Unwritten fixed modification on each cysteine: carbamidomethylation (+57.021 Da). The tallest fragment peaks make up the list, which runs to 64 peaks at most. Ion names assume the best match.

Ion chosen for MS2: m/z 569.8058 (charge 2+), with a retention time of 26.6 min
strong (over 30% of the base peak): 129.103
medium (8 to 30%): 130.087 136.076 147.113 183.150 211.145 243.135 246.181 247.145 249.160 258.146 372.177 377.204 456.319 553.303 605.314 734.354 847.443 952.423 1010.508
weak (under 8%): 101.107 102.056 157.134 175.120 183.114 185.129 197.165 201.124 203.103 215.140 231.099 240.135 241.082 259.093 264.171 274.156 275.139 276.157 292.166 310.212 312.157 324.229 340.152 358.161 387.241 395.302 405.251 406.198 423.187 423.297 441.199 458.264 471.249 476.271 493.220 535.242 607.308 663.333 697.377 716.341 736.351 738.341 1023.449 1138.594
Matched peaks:
| m/z | ion |
|---|---|
| 147.113 | y1 |
| 276.157 | y2 |
| 377.204 | y3 |
| 476.271 | y4 |
| 605.314 | y5 |
| 734.354 | y6 |
| 847.443 | y7 |
| 1010.508 | y8 |
| 292.166 | b2 |
| 405.251 | b3 |
| 663.333 | b5 |
| 129.103 | y1-H2O |
| 130.087 | y1-NH3 |
| 258.146 | y2-H2O |
| 458.264 | y4-H2O |
| 716.341 | y6-H2O |
| 274.156 | b2-H2O |
| 275.139 | b2-NH3 |
| 387.241 | b3-H2O |
| 101.107 | a1 |
| 264.171 | a2 |
| 1138.594 | precursor |
| 340.152 | int EEV-H2O |
| 358.161 | int EEV |
| 372.177 | int LEE |
| 406.198 | int YLE |
| 471.249 | int LEEV |
| 535.242 | int YLEE |
| 102.056 | imm. E |
| 136.076 | imm. Y |
Likeliest peptide: KYLEEVTEK (0.99)
Modified residues: none; Theoretical neutral mass: 1137.5918 Da; Share of listed intensity explained: 61%; Cleavages seen: 8 of 8; From protein: Cytidylate kinase (rpsA, A0A0B7GP67); Residues: 414-422; Measured neutral mass: 1137.597 Da; Order not shown by the fragments: none

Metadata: Recorded for this sample: material: cell pellet. Protein cleavage by trypsin. Instrument = Q Exactive.